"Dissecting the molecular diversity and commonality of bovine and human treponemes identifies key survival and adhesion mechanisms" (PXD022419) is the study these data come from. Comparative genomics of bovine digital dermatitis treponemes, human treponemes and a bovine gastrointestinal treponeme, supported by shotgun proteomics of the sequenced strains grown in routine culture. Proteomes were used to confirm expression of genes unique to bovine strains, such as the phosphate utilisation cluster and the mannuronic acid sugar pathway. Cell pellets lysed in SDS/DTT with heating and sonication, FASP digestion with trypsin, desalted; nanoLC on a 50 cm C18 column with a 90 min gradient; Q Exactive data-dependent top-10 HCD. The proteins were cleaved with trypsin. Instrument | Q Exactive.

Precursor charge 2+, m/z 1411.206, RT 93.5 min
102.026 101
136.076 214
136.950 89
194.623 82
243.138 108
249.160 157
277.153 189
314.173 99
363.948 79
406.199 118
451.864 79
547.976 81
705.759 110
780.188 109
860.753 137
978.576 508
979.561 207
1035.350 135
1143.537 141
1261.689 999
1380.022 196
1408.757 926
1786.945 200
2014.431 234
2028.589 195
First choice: YLEALETDEYSVFPGEPYILGFLR (weak, 60%) or something unlisted (weak, 40%)
Peaks accounted for: 136.076: imm(Y); 249.160: a(2); 277.153: b(2); 406.199: b(3); 978.576: y(8); 1261.689: y(11); 1408.757: y(12)